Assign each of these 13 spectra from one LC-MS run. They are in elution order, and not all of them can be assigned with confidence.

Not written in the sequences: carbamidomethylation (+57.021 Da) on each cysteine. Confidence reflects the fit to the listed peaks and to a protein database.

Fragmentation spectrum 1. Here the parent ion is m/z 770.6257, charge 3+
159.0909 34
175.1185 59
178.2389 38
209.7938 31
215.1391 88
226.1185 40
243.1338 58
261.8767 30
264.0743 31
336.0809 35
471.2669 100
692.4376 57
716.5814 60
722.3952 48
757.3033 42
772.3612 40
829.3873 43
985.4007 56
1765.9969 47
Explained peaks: 175.1185 [y1], 471.2669 [y4], 772.3612 [y7], 829.3873 [y8], 757.3033 [y14^2], 243.1338 [b2], 985.4007 [y18-H3PO4^2], 215.1391 [a2], 226.1185 [int QP]
Likeliest peptide: IET(+79.97)DEESCDNAHGDADQPAR
Reliability: 80%
Alternatives: IETDEES(+79.97)CDNAHGDADQPAR, probability 10%
The peaks do not settle the modification site.
Protein: Remodeling and spacing factor 1 (Rsf1, E9PWW9); Residues: 1306-1325

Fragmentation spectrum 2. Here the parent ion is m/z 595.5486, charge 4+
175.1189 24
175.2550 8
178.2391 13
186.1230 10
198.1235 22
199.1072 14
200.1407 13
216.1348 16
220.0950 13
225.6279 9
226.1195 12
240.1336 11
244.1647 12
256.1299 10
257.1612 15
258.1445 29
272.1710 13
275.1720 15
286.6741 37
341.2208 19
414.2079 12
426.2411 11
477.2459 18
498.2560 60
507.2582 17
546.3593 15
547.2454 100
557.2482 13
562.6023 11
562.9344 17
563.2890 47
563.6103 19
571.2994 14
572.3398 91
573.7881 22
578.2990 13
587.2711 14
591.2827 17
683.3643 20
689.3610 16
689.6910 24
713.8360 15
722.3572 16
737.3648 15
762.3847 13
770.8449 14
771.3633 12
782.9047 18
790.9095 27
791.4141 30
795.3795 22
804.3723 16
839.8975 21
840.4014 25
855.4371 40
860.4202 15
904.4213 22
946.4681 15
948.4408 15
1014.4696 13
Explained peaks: 275.1720 [y2], 572.3398 [y5], 286.6741 [y5^2], 573.7881 [y20^4], 216.1348 [b2], 804.3723 [b14^2], 839.8975 [b15^2], 904.4213 [b16^2], 257.1612 [y2-H2O], 258.1445 [y2-NH3], 683.3643 [y6-H2O], 198.1235 [b2-H2O], 199.1072 [b2-NH3], 795.3795 [b14-H2O^2], 790.9095 [b15-H3PO4^2], 855.4371 [b16-H3PO4^2], 591.2827 [p-NH3^4], 256.1299 [int PAS], 791.4141 [b15-H3PO4^2 iso1], 840.4014 [b15^2 iso1]
Likeliest peptide: SKS(+79.97)QNKENLRPASSAEPTVQK
Reliability: 55%
Alternatives: SKSQNKENLRPAS(+79.97)SAEPTVQK, probability 20%; SKSQNKENLRPASS(+79.97)AEPTVQK, probability 10%; S(+79.97)KSQNKENLRPASSAEPTVQK, probability 5%
The peaks do not settle the modification site.
Protein: Junctophilin-3 (Jph3, Q9ET77); Residues: 652-672

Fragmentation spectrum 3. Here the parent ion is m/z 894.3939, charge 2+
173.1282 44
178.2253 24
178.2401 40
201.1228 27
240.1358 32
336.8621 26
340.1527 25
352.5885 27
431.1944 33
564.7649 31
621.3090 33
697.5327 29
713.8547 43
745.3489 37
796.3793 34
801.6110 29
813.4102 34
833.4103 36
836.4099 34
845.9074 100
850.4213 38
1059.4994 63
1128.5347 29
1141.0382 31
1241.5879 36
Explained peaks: 833.4103 [y7], 1059.4994 [y9], 201.1228 [b2], 1128.5347 [y10-H3PO4], 564.7649 [y10-H3PO4^2], 1241.5879 [y11-H3PO4], 621.3090 [y11-H3PO4^2], 745.3489 [y13-H3PO4^2], 431.1944 [b4-H2O], 173.1282 [a2]
Likeliest peptide: TVTM(+15.99)IS(+79.97)PEDEQKGEK
Reliability: 90%
Elemental formula: C70H119N18O32PS

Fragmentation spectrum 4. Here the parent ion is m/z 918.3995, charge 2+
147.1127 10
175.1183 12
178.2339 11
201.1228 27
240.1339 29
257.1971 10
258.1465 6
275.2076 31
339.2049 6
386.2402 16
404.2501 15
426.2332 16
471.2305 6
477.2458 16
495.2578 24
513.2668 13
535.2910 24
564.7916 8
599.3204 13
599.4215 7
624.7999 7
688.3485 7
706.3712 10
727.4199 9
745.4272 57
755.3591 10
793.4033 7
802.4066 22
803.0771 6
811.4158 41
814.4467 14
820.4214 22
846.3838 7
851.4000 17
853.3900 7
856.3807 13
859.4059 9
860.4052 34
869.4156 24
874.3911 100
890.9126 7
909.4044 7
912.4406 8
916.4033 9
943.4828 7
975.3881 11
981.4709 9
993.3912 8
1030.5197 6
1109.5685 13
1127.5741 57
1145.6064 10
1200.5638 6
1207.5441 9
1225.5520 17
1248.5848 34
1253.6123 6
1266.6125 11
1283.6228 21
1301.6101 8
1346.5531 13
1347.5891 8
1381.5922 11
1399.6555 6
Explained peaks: 147.1127 [y1], 275.2076 [y2], 404.2501 [y3], 535.2910 [y4], 745.4272 [y6], 1225.5520 [y10], 257.1971 [y2-H2O], 386.2402 [y3-H2O], 727.4199 [y6-H2O], 814.4467 [y7-H3PO4], 943.4828 [y8-H3PO4], 1030.5197 [y9-H3PO4], 1127.5741 [y10-H3PO4], 1207.5441 [y10-H2O], 755.3591 [y13-H3PO4^2], 339.2049 [b3-H2O], 426.2332 [b4-H2O], 513.2668 [b5-H3PO4], 993.3912 [b9-H3PO4], 201.1228 [a2], 869.4156 [p-H3PO4^2], 471.2305 [int PLME], 599.3204 [int PLMEK]
Likeliest peptide: EVKSS(+79.97)PSES(+79.97)PLMEKK
Reliability: 80%
Alternatives: EVKS(+79.97)SPSES(+79.97)PLMEKK, probability 15%
The peaks do not settle the modification site.
Protein: Sodium-dependent phosphate transporter 1 (Slc20a1, Q61609); Residues: 265-279

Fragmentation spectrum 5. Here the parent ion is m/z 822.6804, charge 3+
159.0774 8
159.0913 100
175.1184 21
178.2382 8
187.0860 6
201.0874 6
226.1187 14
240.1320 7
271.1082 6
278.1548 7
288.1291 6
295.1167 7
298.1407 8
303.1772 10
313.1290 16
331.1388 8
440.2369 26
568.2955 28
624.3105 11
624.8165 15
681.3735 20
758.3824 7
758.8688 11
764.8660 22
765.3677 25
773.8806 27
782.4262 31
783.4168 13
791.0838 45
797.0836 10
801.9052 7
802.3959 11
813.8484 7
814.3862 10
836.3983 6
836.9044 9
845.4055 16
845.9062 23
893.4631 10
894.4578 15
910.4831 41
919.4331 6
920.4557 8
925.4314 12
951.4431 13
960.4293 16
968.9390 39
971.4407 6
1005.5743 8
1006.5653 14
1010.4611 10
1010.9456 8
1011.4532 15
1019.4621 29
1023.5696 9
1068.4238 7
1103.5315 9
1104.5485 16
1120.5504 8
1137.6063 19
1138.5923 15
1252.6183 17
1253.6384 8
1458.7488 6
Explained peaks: 175.1184 [y1], 303.1772 [y2], 440.2369 [y3], 568.2955 [y4], 681.3735 [y5], 782.4262 [y6], 910.4831 [y7], 1023.5696 [y8], 1137.6063 [y9], 1252.6183 [y10], 331.1388 [b3], 893.4631 [y7-NH3], 758.3824 [y13-H3PO4^2], 845.4055 [y15-H3PO4^2], 925.4314 [y16-H3PO4^2], 968.9390 [y17-H3PO4^2], 1019.4621 [y18-H3PO4^2], 313.1290 [b3-H2O], 159.0913 [W immonium], 845.9062 [y15-H3PO4^2 iso1]
Likeliest peptide: GSWTSCSSGS(+79.97)HDNIQTIQHQR
Reliability: 70%
Alternatives: GSWTSCS(+79.97)SGSHDNIQTIQHQR, probability 15%; GSWTSCSS(+79.97)GSHDNIQTIQHQR, probability 15%
The peaks do not settle the modification site.
Protein: Rap guanine nucleotide exchange factor 2 (Rapgef2, Q8CHG7); Residues: 1246-1266

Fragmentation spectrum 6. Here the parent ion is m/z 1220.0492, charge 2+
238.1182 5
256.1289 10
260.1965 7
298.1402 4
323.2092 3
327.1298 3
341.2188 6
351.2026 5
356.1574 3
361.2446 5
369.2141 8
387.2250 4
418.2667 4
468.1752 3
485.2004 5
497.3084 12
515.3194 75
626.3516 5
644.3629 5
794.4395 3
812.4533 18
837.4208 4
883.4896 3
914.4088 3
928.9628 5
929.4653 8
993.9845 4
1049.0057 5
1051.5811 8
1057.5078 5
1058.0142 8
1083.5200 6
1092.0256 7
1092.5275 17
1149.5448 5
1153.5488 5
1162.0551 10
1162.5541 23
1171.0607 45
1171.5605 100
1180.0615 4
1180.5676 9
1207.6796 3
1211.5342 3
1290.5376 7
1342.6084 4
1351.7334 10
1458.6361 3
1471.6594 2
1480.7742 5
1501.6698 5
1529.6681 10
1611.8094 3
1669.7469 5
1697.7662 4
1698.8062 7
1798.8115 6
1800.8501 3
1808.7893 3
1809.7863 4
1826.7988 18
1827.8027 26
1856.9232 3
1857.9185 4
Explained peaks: 260.1965 [y2], 361.2446 [y3], 418.2667 [y4], 515.3194 [y5], 644.3629 [y6], 812.4533 [y8], 883.4896 [y9], 1051.5811 [y11], 1207.6796 [y12], 1351.7334 [y14], 1480.7742 [y15], 1611.8094 [y16], 1856.9232 [y19], 928.9628 [y19^2], 1057.5078 [y21^2], 497.3084 [y5-H2O], 626.3516 [y6-H2O], 794.4395 [y8-H2O], 1049.0057 [y21-NH3^2], 1092.0256 [y22-H3PO4^2], 356.1574 [b4-H3PO4], 485.2004 [b5-H3PO4], 1290.5376 [b13-H3PO4], 1458.6361 [b15-H3PO4], 1529.6681 [b16-H3PO4], 1697.7662 [b18-H3PO4], 1826.7988 [b19-H3PO4], 1171.0607 [p-H3PO4^2], 1211.5342 [p-NH3^2], 238.1182 [int PGT-H2O], 256.1289 [int PGT], 298.1402 [int PAE], 369.2141 [int PGTL], 929.4653 [y19^2 iso1], 1058.0142 [y21^2 iso1], 1092.5275 [y22-H3PO4^2 iso1], 1171.5605 [p-H3PO4^2 iso1], 1827.8027 [b19-H3PO4 iso1], 1857.9185 [y19 iso1]
Likeliest peptide: TGS(+79.97)QEGTSMEGSRPAAPAEPGTLK
Reliability: 70%
Alternatives: T(+79.97)GSQEGTSMEGSRPAAPAEPGTLK, probability 30%
The peaks do not settle the modification site.
Protein: Protein HID1 (Hid1, Q8R1F6); Residues: 591-614

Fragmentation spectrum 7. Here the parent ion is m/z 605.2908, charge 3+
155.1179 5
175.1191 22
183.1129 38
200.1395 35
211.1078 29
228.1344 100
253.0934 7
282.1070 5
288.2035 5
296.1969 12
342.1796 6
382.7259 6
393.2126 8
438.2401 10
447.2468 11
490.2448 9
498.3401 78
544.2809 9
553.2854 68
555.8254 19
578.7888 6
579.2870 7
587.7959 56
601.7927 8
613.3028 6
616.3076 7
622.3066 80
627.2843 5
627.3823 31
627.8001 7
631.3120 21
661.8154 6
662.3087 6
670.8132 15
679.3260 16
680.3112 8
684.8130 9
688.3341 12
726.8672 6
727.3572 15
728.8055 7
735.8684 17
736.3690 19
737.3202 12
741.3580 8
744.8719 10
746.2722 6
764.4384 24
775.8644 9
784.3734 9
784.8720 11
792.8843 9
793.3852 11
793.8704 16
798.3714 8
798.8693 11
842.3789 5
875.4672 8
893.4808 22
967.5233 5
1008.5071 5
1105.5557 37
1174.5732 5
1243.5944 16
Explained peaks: 175.1191 [y1], 288.2035 [y2], 498.3401 [y4], 627.3823 [y5], 764.4384 [y6], 382.7259 [y6^2], 893.4808 [y7], 447.2468 [y7^2], 1008.5071 [y8], 1105.5557 [y9], 553.2854 [y9^2], 680.3112 [y11^2], 737.3202 [y12^2], 793.8704 [y13^2], 228.1344 [b2], 875.4672 [y7-H2O], 544.2809 [y9-H2O^2], 1174.5732 [y10-H3PO4], 587.7959 [y10-H3PO4^2], 631.3120 [y11-H3PO4^2], 688.3341 [y12-H3PO4^2], 728.8055 [y12-NH3^2], 744.8719 [y13-H3PO4^2], 784.8720 [y13-H2O^2], 842.3789 [y14-NH3^2], 211.1078 [b2-NH3], 438.2401 [b4-NH3], 200.1395 [a2], 342.1796 [int NIN]
Likeliest peptide: LNINSS(+79.97)PDEHEPLLR
Reliability: 98%
Elemental formula: C74H121N22O29P; Protein: Bone morphogenetic protein receptor type-2 (Bmpr2, O35607); Residues: 858-872

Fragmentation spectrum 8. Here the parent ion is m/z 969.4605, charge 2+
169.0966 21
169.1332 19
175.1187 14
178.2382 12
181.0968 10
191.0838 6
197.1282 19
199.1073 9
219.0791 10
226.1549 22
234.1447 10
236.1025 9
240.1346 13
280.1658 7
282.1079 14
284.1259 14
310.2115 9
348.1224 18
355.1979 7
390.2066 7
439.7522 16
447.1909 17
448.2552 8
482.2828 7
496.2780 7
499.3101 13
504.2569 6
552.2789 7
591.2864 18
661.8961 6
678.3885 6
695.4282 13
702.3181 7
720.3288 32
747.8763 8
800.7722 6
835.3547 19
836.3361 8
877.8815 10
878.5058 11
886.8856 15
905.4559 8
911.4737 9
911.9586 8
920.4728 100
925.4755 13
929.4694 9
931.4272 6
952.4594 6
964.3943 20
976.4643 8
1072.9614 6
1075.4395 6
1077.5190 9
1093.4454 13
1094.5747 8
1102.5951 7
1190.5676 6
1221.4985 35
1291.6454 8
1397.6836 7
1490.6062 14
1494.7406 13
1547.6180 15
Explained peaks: 175.1187 [y1], 499.3101 [y4], 695.4282 [y6], 976.4643 [y9], 219.0791 [b2], 348.1224 [b3], 447.1909 [b4], 482.2828 [y4-NH3], 439.7522 [y9-H3PO4^2], 1094.5747 [y11-H3PO4], 191.0838 [a2], 920.4728 [p-H3PO4^2]
Likeliest peptide: SMEVLSVTDGGS(+79.97)PVPARR
Reliability: 90%
Elemental formula: C77H133N24O30PS; Protein: Serine/threonine-protein kinase BRSK2 (Brsk2, Q69Z98); Residues: 383-400

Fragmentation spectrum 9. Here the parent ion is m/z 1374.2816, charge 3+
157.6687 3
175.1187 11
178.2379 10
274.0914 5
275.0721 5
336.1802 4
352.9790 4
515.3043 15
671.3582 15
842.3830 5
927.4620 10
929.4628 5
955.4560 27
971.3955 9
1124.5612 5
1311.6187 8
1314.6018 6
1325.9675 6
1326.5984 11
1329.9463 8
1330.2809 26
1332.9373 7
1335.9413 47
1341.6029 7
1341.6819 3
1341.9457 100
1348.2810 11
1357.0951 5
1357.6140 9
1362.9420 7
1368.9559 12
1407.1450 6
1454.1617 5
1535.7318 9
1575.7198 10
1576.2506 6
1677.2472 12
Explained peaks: 175.1187 [y1], 515.3043 [y4], 971.3955 [y8], 1357.0951 [y25^2], 842.3830 [b8], 955.4560 [b9], 1311.6187 [b13], 1575.7198 [b31^2], 671.3582 [y6-H3PO4], 336.1802 [y6-H3PO4^2], 1407.1450 [y27-H3PO4^2], 927.4620 [a9], 1341.6029 [p-H3PO4^3]
Likeliest peptide: SRGEHSSTLPASTPSYTSGTSPTSLSSLEEDSDSS(+79.97)PSRR
Reliability: 50%
Alternatives: SRGEHSSTLPASTPSYTSGTSPTSLSSLEEDSDS(+79.97)SPSRR, probability 5%
The peaks do not settle the modification site.

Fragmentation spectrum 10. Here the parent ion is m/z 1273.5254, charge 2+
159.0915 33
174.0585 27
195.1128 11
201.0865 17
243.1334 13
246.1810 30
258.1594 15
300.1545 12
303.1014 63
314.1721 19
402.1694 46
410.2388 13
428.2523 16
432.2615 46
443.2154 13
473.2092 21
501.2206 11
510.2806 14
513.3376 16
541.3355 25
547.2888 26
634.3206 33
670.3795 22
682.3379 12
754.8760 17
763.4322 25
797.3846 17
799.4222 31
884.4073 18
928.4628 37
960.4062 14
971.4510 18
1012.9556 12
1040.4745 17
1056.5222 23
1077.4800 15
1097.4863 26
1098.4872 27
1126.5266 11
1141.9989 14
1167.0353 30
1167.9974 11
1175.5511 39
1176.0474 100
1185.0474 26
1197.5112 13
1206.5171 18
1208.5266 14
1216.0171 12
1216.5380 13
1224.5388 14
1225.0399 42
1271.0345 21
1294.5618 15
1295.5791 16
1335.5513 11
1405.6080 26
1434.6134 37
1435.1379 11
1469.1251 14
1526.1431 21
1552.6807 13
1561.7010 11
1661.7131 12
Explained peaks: 246.1810 [y2], 432.2615 [y3], 547.2888 [y4], 634.3206 [y5], 797.3846 [y6], 971.4510 [y8], 428.2523 [b4], 541.3355 [b5], 670.3795 [b6], 799.4222 [b7], 928.4628 [b8], 1056.5222 [b9], 1040.4745 [y9-H3PO4], 1097.4863 [y10-H3PO4], 410.2388 [b4-H2O], 513.3376 [a5], 1224.5388 [p-H3PO4^2], 300.1545 [int VAE], 314.1721 [int AEL], 443.2154 [int AELE], 501.2206 [int ELEE], 159.0915 [W immonium], 1098.4872 [y10-H3PO4 iso1]
Likeliest peptide: KVAELEEEQS(+79.97)QGS(+79.97)SSYSDWVK
Reliability: 90%
Alternatives: KVAELEEEQS(+79.97)QGSS(+79.97)SYSDWVK, probability 5%
The peaks do not settle the modification site.
Elemental formula: C102H158N26O46P2; Protein: Microtubule-associated protein 1A (Map1a, Q9QYR6); Residues: 105-125

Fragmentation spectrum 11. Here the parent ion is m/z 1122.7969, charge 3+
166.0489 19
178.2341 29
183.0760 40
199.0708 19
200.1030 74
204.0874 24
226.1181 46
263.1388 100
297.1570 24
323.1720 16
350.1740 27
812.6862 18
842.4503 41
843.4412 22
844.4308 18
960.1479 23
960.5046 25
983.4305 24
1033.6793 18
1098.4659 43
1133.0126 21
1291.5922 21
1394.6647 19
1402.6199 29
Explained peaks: no assignments
Likeliest peptide: unidentified

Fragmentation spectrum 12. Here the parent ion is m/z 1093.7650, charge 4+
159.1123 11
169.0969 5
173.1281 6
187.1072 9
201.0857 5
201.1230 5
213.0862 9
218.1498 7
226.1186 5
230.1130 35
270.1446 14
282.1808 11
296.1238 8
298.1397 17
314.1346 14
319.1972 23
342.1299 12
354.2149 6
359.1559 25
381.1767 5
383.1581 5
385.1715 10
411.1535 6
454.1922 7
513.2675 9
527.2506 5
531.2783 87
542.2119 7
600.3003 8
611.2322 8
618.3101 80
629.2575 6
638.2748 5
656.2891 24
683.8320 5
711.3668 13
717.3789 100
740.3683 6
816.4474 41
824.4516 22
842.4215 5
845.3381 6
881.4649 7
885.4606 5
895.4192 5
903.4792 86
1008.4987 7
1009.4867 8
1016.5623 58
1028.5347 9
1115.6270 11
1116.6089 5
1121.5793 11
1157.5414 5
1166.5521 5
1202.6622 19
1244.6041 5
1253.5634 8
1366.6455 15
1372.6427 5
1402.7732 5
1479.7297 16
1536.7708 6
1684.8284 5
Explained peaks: 218.1498 [y2], 319.1972 [y3], 531.2783 [y5], 618.3101 [y6], 717.3789 [y7], 816.4474 [y8], 903.4792 [y9], 1016.5623 [y10], 1115.6270 [y11], 1202.6622 [y12], 1402.7732 [y14], 230.1130 [b2], 359.1559 [b3], 527.2506 [b5], 656.2891 [b6], 1009.4867 [b9], 1253.5634 [b11], 1366.6455 [b12], 683.8320 [b12^2], 1479.7297 [b13], 740.3683 [b13^2], 1536.7708 [b14], 842.4215 [b15^2], 201.1230 [y2-NH3], 513.2675 [y5-H2O], 600.3003 [y6-H2O], 885.4606 [y9-H2O], 213.0862 [b2-NH3], 342.1299 [b3-NH3], 638.2748 [b6-H2O], 159.1123 [int SV-CO], 169.0969 [int PA], 187.1072 [int SV], 201.0857 [int AE], 226.1186 [int PQ], 296.1238 [int PDT-H2O], 298.1397 [int EPA], 314.1346 [int PDT], 354.2149 [int PQK], 385.1715 [int PDTA], 542.2119 [int PEDAE], 711.3668 [int PQKDEL]
Likeliest peptide: TQEPAEPQKDELLGFTDQSFS(+79.97)PEDAESLSVLSVVSPDTAK
Reliability: 65%
Alternatives: TQEPAEPQKDELLGFTDQS(+79.97)FSPEDAESLSVLSVVSPDTAK, probability 20%; TQEPAEPQKDELLGFT(+79.97)DQSFSPEDAESLSVLSVVSPDTAK, probability 10%
The peaks do not settle the modification site.
Protein: Microtubule-associated protein 1A (Map1a, Q9QYR6); Residues: 1113-1152

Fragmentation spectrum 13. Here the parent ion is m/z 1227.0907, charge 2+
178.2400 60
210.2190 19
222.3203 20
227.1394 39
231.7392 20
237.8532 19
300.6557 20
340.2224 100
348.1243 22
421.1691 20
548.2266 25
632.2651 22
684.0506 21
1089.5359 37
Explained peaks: 1089.5359 [y9], 227.1394 [b2], 340.2224 [b3]
Likeliest peptide: (+42.01)-ALIMEPVSKWS(+79.97)PSQVVDWMK
Reliability: 55%
Alternatives: (+42.01)-ALIMEPVS(+79.97)KWSPSQVVDWMK, probability 5%
The peaks do not settle the modification site.

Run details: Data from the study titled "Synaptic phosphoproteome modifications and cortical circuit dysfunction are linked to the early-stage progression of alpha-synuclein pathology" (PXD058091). Source species: Mus musculus. The sample: strain: C57; material: sensorimotor cortex homogenate; treatment: alpha-synuclein preformed fibrils; time: 3 months post-injection; extract: phosphopeptide enrichment (PolyMAC). Protein digestion was performed with trypsin. Setup: Orbitrap Fusion Lumos, HCD.